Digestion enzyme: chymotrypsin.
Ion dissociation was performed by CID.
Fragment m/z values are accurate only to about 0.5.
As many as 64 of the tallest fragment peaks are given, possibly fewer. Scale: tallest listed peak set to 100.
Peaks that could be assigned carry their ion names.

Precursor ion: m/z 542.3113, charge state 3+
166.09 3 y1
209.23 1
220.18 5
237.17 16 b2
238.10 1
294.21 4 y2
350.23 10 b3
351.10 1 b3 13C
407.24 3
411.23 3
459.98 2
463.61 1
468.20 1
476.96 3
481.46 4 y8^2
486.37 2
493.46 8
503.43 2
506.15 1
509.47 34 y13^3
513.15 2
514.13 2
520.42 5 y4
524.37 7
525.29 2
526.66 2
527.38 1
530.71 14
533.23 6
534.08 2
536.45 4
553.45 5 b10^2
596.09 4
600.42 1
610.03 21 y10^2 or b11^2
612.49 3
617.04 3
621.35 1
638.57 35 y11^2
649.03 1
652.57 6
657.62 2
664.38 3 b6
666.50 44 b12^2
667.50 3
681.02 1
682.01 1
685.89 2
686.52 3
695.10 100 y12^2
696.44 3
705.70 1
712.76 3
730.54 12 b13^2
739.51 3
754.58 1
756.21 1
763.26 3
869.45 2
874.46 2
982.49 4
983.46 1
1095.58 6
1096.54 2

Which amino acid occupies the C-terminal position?
It is phenylalanine (F).

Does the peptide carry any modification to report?
No reportable modification.

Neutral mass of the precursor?
M = (m/z − 1.00728) × 3 = 1623.912 Da.

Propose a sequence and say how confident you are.
- VHLGQEGIRDLIKF 99%

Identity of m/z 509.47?
The identity of the m/z 509.47 peak is y13^3: the last 13 residues (HLGQEGIRDLIKF), charge 3+.

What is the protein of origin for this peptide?
FRAS1-related extracellular matrix protein 2 (FREM2, Q5SZK8), residues 1383 to 1396.

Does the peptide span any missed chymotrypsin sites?
Missed sites: 2, after L3 and L11.

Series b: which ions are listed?
b2, b3, b6, b10, b12 and b13.